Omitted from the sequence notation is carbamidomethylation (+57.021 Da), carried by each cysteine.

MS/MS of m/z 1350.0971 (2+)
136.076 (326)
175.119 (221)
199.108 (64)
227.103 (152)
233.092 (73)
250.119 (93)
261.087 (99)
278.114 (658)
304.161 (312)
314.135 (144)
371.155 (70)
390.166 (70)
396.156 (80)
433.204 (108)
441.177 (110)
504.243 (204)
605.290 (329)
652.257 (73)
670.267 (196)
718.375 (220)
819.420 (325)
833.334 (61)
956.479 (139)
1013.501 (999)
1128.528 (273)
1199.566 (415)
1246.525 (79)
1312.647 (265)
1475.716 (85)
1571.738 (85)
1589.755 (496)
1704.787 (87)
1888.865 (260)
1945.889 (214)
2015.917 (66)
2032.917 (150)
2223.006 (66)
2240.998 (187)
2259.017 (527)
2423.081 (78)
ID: YNYPESGPSDGGYLADGHTLTAEER [99%]
Mods: none
Elemental formula: C116H167N31O44
Monoisotopic mass: 2698.1783 Da
Order taken from the database: Y1-N2, P4-E5, P8-S9
Labelled peaks:
136.076 (326) <imm Y>
175.119 (221) <y1>
199.108 (64) <internal PE-CO>
227.103 (152) <internal PE>
233.092 (73) <n/a>
250.119 (93) <a2>
261.087 (99) <b2-NH3>
278.114 (658) <b2>
304.161 (312) <y2>
314.135 (144) <internal PES>
371.155 (70) <internal PESG>
390.166 (70) <internal YPE>
396.156 (80) <n/a>
433.204 (108) <y3>
441.177 (110) <b3>
504.243 (204) <y4>
605.290 (329) <y5>
652.257 (73) <n/a>
670.267 (196) <n/a>
718.375 (220) <y6>
819.420 (325) <y7>
833.334 (61) <n/a>
956.479 (139) <y8>
1013.501 (999) <y9>
1128.528 (273) <y10>
1199.566 (415) <y11>
1246.525 (79) <n/a>
1312.647 (265) <y12>
1475.716 (85) <y13>
1571.738 (85) <y15-H2O>
1589.755 (496) <y15>
1704.787 (87) <y16>
1888.865 (260) <y18>
1945.889 (214) <y19>
2015.917 (66) <n/a>
2032.917 (150) <y20>
2223.006 (66) <n/a>
2240.998 (187) <y22-H2O>
2259.017 (527) <y22>
2423.081 (78) <n/a>

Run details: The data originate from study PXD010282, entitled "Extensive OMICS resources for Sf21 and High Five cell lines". The study's record names Spodoptera frugiperda and Trichoplusia ni. The peptides come from proteins digested with trypsin. Where isotope peaks gave a fragment's charge, it was converted to its singly charged m/z.